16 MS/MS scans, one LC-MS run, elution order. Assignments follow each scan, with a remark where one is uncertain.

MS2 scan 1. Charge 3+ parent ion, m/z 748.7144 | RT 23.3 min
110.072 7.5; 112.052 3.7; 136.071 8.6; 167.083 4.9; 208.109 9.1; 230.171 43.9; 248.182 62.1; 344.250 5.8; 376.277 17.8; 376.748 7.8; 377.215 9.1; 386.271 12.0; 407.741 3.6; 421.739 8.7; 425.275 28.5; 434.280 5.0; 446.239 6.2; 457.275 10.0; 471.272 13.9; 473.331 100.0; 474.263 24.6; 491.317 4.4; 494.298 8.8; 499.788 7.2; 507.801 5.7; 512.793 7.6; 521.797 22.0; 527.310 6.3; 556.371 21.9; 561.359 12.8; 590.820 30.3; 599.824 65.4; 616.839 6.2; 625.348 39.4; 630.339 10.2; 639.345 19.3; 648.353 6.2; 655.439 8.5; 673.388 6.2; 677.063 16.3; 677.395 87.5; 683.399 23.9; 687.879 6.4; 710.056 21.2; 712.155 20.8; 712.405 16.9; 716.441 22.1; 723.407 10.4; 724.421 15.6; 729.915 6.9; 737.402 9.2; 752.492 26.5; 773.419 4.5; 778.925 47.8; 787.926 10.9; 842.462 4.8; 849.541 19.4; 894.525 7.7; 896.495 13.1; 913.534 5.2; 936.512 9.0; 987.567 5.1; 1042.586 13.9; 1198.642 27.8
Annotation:
230.17: tag ion
376.28: y1
376.75: y5-H3PO4++
377.22: y4++
386.27: b1
421.74: b6++
425.28: y6-H3PO4++
471.27: b7++
473.33: y2
474.26: y6++
512.79: b8-H2O++
521.80: b8++
556.37: y3-H3PO4
599.82: b10-H3PO4++
648.35: b11-H3PO4++
655.44: y4-H3PO4
723.41: b5-H2O
752.49: y5-H3PO4
842.46: b6
849.54: y6-H3PO4
1042.59: b8
1198.64: b10-H3PO4
Peptide candidates:
1. [TMT6plex]-RPGNSTVTSS[Phospho]PPVT[Phospho]PK[TMT6plex] selected as M+1 90%
2. [TMT6plex]-RPGNSTVTS[Phospho]SPPVT[Phospho]PK[TMT6plex] selected as M+1 5%
Same sequence; the site is what is uncertain.

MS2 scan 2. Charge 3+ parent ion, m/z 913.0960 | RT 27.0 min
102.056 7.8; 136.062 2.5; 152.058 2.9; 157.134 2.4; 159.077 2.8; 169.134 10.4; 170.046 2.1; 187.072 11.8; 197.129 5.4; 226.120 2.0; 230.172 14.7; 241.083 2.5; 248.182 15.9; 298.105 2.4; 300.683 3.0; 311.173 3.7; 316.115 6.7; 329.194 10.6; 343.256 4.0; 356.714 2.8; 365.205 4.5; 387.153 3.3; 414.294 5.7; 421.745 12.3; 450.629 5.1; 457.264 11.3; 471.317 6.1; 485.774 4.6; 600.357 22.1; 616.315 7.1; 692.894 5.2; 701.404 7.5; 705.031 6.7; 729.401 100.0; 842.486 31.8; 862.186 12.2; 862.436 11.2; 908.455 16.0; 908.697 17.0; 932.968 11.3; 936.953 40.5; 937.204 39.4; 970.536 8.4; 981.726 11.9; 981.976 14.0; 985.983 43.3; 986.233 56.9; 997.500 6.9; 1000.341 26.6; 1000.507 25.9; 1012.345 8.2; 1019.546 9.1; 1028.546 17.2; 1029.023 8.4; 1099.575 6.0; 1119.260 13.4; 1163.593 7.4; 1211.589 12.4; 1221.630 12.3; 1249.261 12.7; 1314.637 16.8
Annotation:
102.06: immonium E
230.17: tag ion
600.36: b3
701.40: a4
729.40: b4
842.49: b5
970.54: b6
Peptide candidates:
1. [TMT6plex]-EIQELQSK[TMT6plex]PDRS[Phospho]AEES[Phospho]DR selected as M+2 20%
2. [TMT6plex]-EIQELQS[Phospho]K[TMT6plex]PDRSAEES[Phospho]DR selected as M+2 15%
3. [TMT6plex]-EIQELQS[Phospho]K[TMT6plex]PDRS[Phospho]AEESDR selected as M+2 10%
Same sequence; the site is what is uncertain.

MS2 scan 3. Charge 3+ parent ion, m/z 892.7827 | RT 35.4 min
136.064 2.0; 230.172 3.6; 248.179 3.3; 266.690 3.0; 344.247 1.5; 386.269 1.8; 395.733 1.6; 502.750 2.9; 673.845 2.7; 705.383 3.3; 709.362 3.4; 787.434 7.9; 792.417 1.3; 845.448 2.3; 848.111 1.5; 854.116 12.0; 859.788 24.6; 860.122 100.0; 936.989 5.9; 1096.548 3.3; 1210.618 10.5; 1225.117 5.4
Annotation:
266.69: y2++
386.27: b1
395.73: y4++
502.75: b7-H3PO4++
673.85: b10-H3PO4++
705.38: b4-H3PO4
709.36: b11-H3PO4++
787.43: y11++
792.42: b5-H3PO4
859.79: parent-H3PO4+++
860.12: parent-H3PO4+++ M+1
936.99: y14++
1096.55: y17-H3PO4++
Peptide candidates:
1. [TMT6plex]-RSYS[Phospho]SPDITQAIQEEEK[TMT6plex]R selected as M+1 40%
2. [TMT6plex]-RS[Phospho]YSSPDITQAIQEEEK[TMT6plex]R selected as M+1 30%
3. [TMT6plex]-RSYSS[Phospho]PDITQAIQEEEK[TMT6plex]R selected as M+1 20%
Same sequence; the site is what is uncertain.

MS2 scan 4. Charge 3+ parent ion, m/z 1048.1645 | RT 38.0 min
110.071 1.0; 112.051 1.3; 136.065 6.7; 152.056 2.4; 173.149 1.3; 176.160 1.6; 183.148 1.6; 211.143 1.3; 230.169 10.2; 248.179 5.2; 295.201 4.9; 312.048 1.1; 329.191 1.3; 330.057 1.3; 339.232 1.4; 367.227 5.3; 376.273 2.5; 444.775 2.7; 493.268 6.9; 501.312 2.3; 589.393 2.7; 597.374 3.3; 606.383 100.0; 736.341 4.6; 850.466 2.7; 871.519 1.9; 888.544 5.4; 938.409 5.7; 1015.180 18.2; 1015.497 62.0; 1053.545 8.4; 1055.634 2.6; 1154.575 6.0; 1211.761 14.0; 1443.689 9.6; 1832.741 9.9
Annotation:
110.07: immonium H
183.15: int(PL-CO)
211.14: int(PL)
230.17: tag ion
295.20: y3++
339.23: a1
367.23: b1
444.78: y6++
493.27: b3-H3PO4
501.31: y7++
589.39: y3
597.37: y9-H2O++
606.38: y9++
850.47: y14++
871.52: y6-NH3
888.54: y6
938.41: b8-H3PO4
1015.18: parent-H3PO4+++
1053.55: y17++
1154.58: y19++
1211.76: y9
1832.74: b16-H3PO4
Peptide candidates:
1. [TMT6plex]-HGS[Phospho]GADSDYENTQSGDPLLGLEGK[TMT6plex]R selected as M+1 90%
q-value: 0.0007

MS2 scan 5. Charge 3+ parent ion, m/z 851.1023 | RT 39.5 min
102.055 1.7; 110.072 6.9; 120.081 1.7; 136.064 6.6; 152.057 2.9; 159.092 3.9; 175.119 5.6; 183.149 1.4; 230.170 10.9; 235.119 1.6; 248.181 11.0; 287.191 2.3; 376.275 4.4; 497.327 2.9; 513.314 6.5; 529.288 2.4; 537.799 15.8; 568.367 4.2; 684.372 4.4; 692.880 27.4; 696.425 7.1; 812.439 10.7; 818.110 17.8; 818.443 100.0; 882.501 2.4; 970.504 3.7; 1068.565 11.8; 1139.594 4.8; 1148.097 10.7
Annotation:
110.07: immonium H
159.09: immonium W
175.12: y1
230.17: tag ion
287.19: b1
497.33: b3
513.31: y4
529.29: y9-NH3++
537.80: y9++
568.37: b4
692.88: y13-H3PO4++
696.43: b5
818.11: parent-H3PO4+++
818.44: parent-H3PO4+++ M+1
882.50: b6
970.50: b17-H3PO4++
1068.57: b8
1139.59: b20-H3PO4++
Peptide candidates:
1. [TMT6plex]-GPIAQWADGAIS[Phospho]PNGHRPQLR selected as M+1 90%
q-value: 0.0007

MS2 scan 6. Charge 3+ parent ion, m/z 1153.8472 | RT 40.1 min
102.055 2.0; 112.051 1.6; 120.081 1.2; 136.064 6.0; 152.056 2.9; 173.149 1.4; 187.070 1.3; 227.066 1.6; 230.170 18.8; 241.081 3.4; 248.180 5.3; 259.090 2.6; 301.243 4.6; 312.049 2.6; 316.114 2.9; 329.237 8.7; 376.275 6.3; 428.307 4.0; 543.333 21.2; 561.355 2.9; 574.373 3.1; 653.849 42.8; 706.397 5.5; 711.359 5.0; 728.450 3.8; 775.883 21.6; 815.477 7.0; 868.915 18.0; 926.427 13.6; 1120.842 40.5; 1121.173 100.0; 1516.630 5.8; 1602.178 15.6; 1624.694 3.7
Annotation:
102.06: immonium E
120.08: immonium F
187.07: int(DA)
230.17: tag ion
301.24: a1
316.11: int(ADE)
329.24: b1
376.28: y1
428.31: b2
543.33: b3
574.37: y3
653.85: y10++
706.40: b4
711.36: y11++
728.45: y5
775.88: y12++
815.48: y6
868.92: y14++
926.43: y15++
1120.84: parent-H3PO4+++
1121.17: parent-H3PO4+++ M+1
Peptide candidates:
1. [TMT6plex]-VVDYS[Phospho]QFQESDDADEDYGRDSGPPTK[TMT6plex] selected as M+1 70%
2. [TMT6plex]-VVDYSQFQES[Phospho]DDADEDYGRDSGPPTK[TMT6plex] selected as M+1 20%
Same sequence; the site is what is uncertain.

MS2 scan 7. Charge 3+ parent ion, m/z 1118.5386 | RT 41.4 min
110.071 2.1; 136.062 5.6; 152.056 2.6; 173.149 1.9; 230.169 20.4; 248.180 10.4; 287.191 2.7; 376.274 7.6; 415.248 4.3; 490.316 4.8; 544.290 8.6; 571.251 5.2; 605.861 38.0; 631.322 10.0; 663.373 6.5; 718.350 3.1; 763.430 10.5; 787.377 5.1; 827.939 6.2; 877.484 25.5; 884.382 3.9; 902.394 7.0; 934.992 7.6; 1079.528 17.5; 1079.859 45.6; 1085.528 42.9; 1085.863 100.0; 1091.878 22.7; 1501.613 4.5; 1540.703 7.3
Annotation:
230.17: tag ion
287.19: b1
376.27: y1
415.25: b2
490.32: y2
544.29: b3
605.86: y6++
631.32: b4
663.37: y7++
718.35: b5
763.43: y9++
787.38: b6-H3PO4
877.48: y11++
902.39: b7-H3PO4
934.99: y12++
Peptide candidates:
1. [TMT6plex]-GQESSS[Phospho]DQEQVDVESIDFSK[TMT6plex]ENK[TMT6plex] selected as M+1 85%
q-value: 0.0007

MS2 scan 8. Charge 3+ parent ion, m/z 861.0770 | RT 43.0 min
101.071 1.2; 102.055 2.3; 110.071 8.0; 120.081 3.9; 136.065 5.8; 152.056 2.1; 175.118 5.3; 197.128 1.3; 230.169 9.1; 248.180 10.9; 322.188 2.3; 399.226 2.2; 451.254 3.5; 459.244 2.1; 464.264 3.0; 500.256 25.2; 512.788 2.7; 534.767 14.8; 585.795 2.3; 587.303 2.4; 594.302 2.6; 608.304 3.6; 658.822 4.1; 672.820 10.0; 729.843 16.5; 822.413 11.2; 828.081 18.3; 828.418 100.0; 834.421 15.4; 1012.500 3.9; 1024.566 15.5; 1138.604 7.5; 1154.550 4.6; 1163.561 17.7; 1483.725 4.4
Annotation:
101.07: immonium Q
102.06: immonium E
110.07: immonium H
120.08: immonium F
175.12: y1
197.13: int(PV)
230.17: tag ion
322.19: y2
399.23: b4++
459.24: y3
464.26: y7++
500.26: b6++
512.79: y8++
534.77: b7-H3PO4++
587.30: y4
608.30: b8-H3PO4++
672.82: b9-H3PO4++
729.84: b10-H3PO4++
828.08: parent-H3PO4+++
828.42: parent-H3PO4+++ M+1
1012.50: b15-H3PO4++
1024.57: y8
1138.60: y9
1154.55: b17-H3PO4++
1483.73: y12-H3PO4
Peptide candidates:
1. [TMT6plex]-FTYRSDS[Phospho]FENPVLQQHFR selected as M+1 98%
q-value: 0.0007

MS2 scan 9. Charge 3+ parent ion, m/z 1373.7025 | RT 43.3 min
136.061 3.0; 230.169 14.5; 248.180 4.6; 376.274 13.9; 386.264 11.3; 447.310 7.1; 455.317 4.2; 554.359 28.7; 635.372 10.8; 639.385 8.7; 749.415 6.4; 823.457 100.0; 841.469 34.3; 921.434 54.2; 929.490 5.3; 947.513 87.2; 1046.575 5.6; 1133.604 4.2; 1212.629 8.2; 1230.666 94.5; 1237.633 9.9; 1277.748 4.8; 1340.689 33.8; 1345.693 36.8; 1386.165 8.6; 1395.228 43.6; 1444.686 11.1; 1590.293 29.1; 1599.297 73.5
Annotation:
230.17: tag ion
376.27: y1
447.31: y2
455.32: int(PK[TMT6plex])
554.36: b3-H3PO4
635.37: y4
639.39: b8-H3PO4++
749.42: y5
823.46: b6-H3PO4
921.43: b6
947.51: y7
1046.58: y8
1133.60: y9
1230.67: y10
1386.17: b22-H2O++
Peptide candidates:
1. [TMT6plex]-RVS[Phospho]GPDPK[TMT6plex]PGSNC[Carbamidomethyl]SPAQSVLSEVPSVPTNGMAK[TMT6plex] selected as M+1 65%
2. [TMT6plex]-RVS[Phospho]GPDPK[TMT6plex]PGSN[Deamidated]C[Carbamidomethyl]SPAQSVLSEVPSVPTNGMAK[TMT6plex] 10%
3. [TMT6plex]-RVS[Phospho]GPDPK[TMT6plex]PGSNC[Carbamidomethyl]SPAQ[Deamidated]SVLSEVPSVPTNGMAK[TMT6plex] 5%
The extra dalton could be deamidation or an isotope peak.

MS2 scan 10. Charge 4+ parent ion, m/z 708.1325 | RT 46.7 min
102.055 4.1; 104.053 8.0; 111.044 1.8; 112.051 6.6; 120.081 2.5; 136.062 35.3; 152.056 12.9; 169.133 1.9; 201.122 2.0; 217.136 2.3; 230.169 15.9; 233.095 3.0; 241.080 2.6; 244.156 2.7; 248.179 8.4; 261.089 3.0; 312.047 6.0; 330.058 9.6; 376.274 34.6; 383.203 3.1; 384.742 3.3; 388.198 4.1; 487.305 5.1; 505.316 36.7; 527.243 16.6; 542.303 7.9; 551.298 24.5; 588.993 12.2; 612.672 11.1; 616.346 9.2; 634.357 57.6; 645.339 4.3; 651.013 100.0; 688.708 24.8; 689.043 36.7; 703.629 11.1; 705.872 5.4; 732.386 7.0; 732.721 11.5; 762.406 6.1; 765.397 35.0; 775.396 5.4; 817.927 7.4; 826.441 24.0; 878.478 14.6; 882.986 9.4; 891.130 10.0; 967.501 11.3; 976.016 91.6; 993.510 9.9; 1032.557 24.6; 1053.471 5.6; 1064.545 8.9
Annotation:
102.06: immonium E
104.05: immonium M
230.17: tag ion
233.10: int(ME-CO)
244.16: y2-H2O++
261.09: int(ME)
376.27: y1
383.20: y4++
388.20: b4++
487.31: y2-H2O
505.32: y2
527.24: b6++
551.30: b9+++
588.99: b10+++
612.67: b11+++
616.35: y3-H2O
634.36: y3
651.01: b12+++
688.71: b13+++
689.04: b13+++ M+1
703.63: parent-NH3++++
705.87: b7++
732.39: b14+++
732.72: b14+++ M+1
765.40: y4
775.40: b4
817.93: b9-NH3++
826.44: b9++
878.48: y5
882.99: b10++
967.50: b12-NH3++
976.02: b12++
993.51: y6
1032.56: b13++
1064.55: y7
Peptide candidates:
1. [TMT6plex]-MREEYDK[TMT6plex]IQIADLMEEK[TMT6plex] selected as M+1 99%
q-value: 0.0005

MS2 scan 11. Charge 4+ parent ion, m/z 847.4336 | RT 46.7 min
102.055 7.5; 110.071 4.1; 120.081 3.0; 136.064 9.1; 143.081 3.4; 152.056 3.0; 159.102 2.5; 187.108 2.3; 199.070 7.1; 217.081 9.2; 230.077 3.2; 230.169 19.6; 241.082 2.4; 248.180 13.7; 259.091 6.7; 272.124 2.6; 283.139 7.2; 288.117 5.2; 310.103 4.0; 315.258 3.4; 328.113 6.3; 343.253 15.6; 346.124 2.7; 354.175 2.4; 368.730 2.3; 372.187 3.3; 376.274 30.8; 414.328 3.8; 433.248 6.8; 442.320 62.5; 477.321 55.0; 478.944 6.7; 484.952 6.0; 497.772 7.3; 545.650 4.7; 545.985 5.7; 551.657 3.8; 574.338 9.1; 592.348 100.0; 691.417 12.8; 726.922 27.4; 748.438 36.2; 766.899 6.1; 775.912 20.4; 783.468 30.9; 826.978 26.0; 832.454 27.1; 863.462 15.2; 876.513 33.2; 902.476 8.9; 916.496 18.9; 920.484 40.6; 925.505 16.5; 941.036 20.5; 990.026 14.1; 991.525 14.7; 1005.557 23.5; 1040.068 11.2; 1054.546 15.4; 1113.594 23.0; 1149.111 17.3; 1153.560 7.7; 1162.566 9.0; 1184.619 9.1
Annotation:
102.06: immonium E
143.08: int(AA)
187.11: int(SV)
199.07: int(ES-H2O)
217.08: int(ES)
230.08: int(GDG)
230.17: tag ion
241.08: int(EE-H2O)
259.09: int(EE)
272.12: int(EAA)
288.12: int(SEA)
315.26: a1
328.11: int(EES-H2O)
343.25: b1
346.12: int(EES)
376.27: y1
414.33: a2
442.32: b2
477.32: y2
574.34: y3-H2O
592.35: y3
691.42: y4
726.92: b9-H3PO4++
748.44: y5
775.91: b9++
783.47: b10-H3PO4++
826.98: b11-H3PO4++
832.45: b10++
863.46: y6
876.51: b12-H3PO4++
902.48: y7-H2O
916.50: b12-H2O++
920.48: y7
925.51: b12++
941.04: b13-H3PO4++
990.03: b13++
991.53: y8
1005.56: b14-H3PO4++
1054.55: b14++
1113.59: b16-H3PO4++
1149.11: b17-H3PO4++
Peptide candidates:
1. [TMT6plex]-LVPS[Phospho]QEETK[TMT6plex]LSVEESEAAGDGVDTK[TMT6plex] selected as M+1 99%
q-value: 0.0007

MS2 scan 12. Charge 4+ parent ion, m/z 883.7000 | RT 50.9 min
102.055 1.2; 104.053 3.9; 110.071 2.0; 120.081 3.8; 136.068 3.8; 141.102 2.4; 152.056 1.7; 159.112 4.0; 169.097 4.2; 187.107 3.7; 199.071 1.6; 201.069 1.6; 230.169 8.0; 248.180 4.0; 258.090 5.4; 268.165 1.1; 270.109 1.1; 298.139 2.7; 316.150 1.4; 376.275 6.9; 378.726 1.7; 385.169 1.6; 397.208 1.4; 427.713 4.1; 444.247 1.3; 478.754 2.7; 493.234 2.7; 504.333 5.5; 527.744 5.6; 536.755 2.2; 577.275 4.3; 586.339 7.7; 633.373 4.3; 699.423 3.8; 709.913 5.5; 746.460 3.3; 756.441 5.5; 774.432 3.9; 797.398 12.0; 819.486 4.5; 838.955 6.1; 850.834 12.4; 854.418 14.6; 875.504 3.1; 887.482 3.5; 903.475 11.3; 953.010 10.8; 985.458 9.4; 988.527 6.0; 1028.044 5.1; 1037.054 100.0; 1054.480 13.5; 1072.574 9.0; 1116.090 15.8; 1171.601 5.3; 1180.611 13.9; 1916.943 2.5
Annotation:
102.06: immonium E
104.05: immonium M
141.10: int(AP-CO)
159.11: int(SV-CO)
169.10: int(AP)
187.11: int(SV)
230.17: tag ion
268.17: int(PAV)
298.14: int(SVE-H2O)
316.15: int(SVE)
376.28: y1
385.17: int(ESAP)
397.21: int(PAVE)
504.33: y2
586.34: b4-H3PO4
633.37: y3
699.42: b5-H3PO4
709.91: y8++
746.46: y4
756.44: b6-H3PO4
774.43: y9++
797.40: b5
838.96: y10++
854.42: b6
875.50: y5
887.48: b7-H3PO4
903.48: y11++
953.01: y12++
985.46: b7
988.53: y13++
1028.04: y14-H2O++
1037.05: y14++
1054.48: b8-H2O
1072.57: y15++
1116.09: y16++
1171.60: y17-H2O++
1180.61: y17++
Peptide candidates:
1. [TMT6plex]-TSS[Phospho]VLGMSVESAPAVEEEK[TMT6plex]GEELEQK[TMT6plex] selected as M+1 45%
2. [TMT6plex]-TS[Phospho]SVLGMSVESAPAVEEEK[TMT6plex]GEELEQK[TMT6plex] selected as M+1 35%
3. [TMT6plex]-T[Phospho]SSVLGMSVESAPAVEEEK[TMT6plex]GEELEQK[TMT6plex] selected as M+1 15%
Same sequence; the site is what is uncertain.

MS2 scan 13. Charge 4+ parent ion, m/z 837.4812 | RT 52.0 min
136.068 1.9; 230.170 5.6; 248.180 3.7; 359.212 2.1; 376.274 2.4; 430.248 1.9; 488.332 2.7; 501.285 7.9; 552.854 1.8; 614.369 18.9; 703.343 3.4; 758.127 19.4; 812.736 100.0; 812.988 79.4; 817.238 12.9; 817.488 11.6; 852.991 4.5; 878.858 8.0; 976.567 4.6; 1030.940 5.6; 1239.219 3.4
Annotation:
230.17: tag ion
359.21: b1
376.27: y1
430.25: b2
488.33: y4++
501.29: b3
552.85: y5++
614.37: b4
758.13: y14+++
812.74: parent-H3PO4++++
812.99: parent-H3PO4++++ M+1
852.99: y11++
976.57: b8-H3PO4
Peptide candidates:
1. [TMT6plex]-EAALPPVS[Phospho]PLK[TMT6plex]AALSEEELEK[TMT6plex]K[TMT6plex] selected as M+1 85%
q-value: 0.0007

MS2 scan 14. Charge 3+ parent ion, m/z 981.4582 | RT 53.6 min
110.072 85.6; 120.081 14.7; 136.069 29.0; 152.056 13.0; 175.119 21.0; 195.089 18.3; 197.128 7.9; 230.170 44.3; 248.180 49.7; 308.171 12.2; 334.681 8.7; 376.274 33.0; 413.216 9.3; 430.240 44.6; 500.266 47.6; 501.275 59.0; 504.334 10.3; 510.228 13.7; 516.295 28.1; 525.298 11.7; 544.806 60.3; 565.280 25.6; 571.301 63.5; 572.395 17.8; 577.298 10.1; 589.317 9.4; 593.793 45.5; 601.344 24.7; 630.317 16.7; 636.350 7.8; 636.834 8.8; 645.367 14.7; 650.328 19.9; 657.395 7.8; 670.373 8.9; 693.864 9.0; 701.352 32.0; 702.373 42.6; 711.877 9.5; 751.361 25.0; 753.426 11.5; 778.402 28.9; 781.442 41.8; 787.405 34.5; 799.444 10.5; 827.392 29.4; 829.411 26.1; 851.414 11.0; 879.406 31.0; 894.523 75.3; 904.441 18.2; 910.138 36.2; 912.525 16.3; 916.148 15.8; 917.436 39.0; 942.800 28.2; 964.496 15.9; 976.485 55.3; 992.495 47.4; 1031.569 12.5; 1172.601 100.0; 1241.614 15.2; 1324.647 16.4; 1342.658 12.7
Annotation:
110.07: immonium H
120.08: immonium F
175.12: y1
197.13: int(PV)
230.17: tag ion
308.17: int(IHG)
413.22: y4-NH3
430.24: y4
500.27: b3-H3PO4
501.28: y5
516.30: b8-H3PO4++
544.81: b9-H3PO4++
565.28: b8++
571.30: b4-H3PO4
593.79: b9++
601.34: b10-H3PO4++
630.32: y6
650.33: b10++
701.35: y7
702.37: b12-H3PO4++
751.36: b12++
781.44: b6-H3PO4
829.41: y8
851.41: a6
879.41: b6
894.52: b7-H3PO4
964.50: a7
976.49: y9
992.50: b7
1031.57: b8-H3PO4
1172.60: y11
1241.61: y12-H3PO4
1342.66: y13-H3PO4
Peptide candidates:
1. [TMT6plex]-SNS[Phospho]APLIHGLSDTS[Phospho]PVFQAEAPSAR selected as M+1 50%
2. [TMT6plex]-S[Phospho]NSAPLIHGLSDTS[Phospho]PVFQAEAPSAR selected as M+1 45%
Same sequence; the site is what is uncertain.

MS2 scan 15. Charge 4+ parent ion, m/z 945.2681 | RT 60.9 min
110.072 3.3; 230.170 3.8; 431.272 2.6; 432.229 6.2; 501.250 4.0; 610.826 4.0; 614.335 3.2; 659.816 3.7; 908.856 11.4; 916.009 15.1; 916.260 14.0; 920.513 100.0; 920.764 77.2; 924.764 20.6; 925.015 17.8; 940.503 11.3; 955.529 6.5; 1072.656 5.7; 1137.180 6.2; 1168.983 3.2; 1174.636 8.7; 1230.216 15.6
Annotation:
110.07: immonium H
230.17: tag ion
431.27: y5++
432.23: b2
501.25: b3-H3PO4
610.83: b9-H3PO4++
614.34: b4-H3PO4
659.82: b9++
908.86: y18+++
955.53: b7-H3PO4
1072.66: y14++
1137.18: y15++
1230.22: y16++
Peptide candidates:
1. [TMT6plex]-SDS[Phospho]LILDHQWELEK[TMT6plex]LSLLQEVEK[TMT6plex]TR selected as M+1 85%
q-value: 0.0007

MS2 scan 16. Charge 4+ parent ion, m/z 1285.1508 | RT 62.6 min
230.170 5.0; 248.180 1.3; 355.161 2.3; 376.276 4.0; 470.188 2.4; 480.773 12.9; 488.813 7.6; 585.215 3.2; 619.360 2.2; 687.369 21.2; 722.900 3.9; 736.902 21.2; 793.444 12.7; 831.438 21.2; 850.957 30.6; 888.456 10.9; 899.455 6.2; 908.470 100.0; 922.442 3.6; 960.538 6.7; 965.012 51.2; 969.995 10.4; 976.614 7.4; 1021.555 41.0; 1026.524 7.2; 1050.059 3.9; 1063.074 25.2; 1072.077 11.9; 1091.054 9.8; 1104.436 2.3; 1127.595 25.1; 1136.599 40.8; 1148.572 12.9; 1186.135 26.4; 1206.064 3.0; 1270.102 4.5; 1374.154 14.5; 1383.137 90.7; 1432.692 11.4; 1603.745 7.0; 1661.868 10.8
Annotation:
230.17: tag ion
355.16: int(PEQ)
376.28: y1
470.19: int(PEQD)
480.77: b4++
488.81: y4++
585.22: int(PEQDD)
619.36: y3
687.37: b8++
736.90: b9++
793.44: b10++
831.44: y10++
850.96: b11++
888.46: y11++
908.47: b12++
922.44: y19+++
960.54: b4
965.01: b13++
970.00: y12++
976.61: y4
1021.56: b14++
1026.52: y13++
1063.07: b15-H2O++
1072.08: b15++
1091.05: y14++
1127.60: b16-H2O++
1136.60: b16++
1148.57: y15++
1186.14: b17++
1270.10: y17++
1374.15: y19-H2O++
1432.69: y20++
1661.87: y10
Peptide candidates:
1. [TMT6plex]-EEK[TMT6plex]DGELNVLDDILTEVPEQDDELYNPESEQDK[TMT6plex]NEK[TMT6plex] selected as M+2 99%
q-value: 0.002

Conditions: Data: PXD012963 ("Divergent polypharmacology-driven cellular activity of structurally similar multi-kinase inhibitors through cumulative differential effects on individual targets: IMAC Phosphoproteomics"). The material is from Homo sapiens. The study compares two structurally related multi-kinase inhibitors, foretinib and cabozantinib, in lung cancer cells to explain their different anticancer activity. This dataset holds IMAC phosphoproteomics of H1155 cells treated with either drug or DMSO in duplicate, with all six samples combined in one TMT 6-plex pool and split into fractions. The sample: strain: NCI-H1155; material: cells; health: lung cancer cell line; dose: 1 µM; time: 3 h; extract: IMAC phosphopeptide enrichment; tmt channels: DMSO vehicle, foretinib, cabozantinib (duplicates each). The proteins had been digested by trypsin. Instrument = Q Exactive.